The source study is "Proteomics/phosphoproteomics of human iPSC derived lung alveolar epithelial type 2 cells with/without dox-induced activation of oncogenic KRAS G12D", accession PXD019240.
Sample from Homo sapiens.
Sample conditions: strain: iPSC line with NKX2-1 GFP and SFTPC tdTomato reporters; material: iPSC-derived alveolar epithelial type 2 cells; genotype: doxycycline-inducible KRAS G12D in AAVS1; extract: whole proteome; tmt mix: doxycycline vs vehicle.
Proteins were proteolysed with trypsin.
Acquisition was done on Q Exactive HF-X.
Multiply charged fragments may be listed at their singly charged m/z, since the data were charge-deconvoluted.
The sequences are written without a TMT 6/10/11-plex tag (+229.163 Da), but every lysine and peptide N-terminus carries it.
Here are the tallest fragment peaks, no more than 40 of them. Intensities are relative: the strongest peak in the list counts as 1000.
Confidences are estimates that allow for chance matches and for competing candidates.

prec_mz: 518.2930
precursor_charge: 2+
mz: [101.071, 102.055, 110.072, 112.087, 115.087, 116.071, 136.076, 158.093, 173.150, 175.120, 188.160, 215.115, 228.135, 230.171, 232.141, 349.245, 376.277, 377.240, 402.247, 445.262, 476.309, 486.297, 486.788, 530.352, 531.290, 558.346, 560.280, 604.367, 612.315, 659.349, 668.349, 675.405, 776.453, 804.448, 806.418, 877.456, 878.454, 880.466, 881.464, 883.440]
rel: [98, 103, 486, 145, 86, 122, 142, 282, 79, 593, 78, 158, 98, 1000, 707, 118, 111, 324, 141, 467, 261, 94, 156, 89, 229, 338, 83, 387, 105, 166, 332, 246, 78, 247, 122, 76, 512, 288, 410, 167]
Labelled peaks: 175.12 -> y1+ +R; 232.14 -> y2+ +G; 560.28 -> y5+ +QAE; 659.35 -> y6+ +V; 377.24 -> b1+ +F; 476.31 -> b2+ +V; 604.37 -> b3+ +Q; 675.41 -> b4+ +A; 804.45 -> b5+ +E; 158.09 -> y1-NH3+; 215.12 -> y2-NH3+; 349.25 -> a1+; 776.45 -> a5+; 101.07 -> Q immonium; 102.06 -> E immonium; 112.09 -> R-NH3 immonium; 230.17 -> cleaved tag
Peptide: FVQAEGR
Confidence: near certain, 98%
Alternative assignments: n/a
Formula: C43[13C]4H75N12[15N]O13
Theoretical neutral mass: 1034.5712 Da
Error: +0.3 ppm
Share of listed intensity explained: 51%
Bonds covered: 6 of 6
From protein: Tumor necrosis factor receptor type 1-associated DEATH domain protein (TRADD, Q15628)
Taxon: Homo sapiens
Observed mass: 1034.571 Da
Order not shown by the fragments: none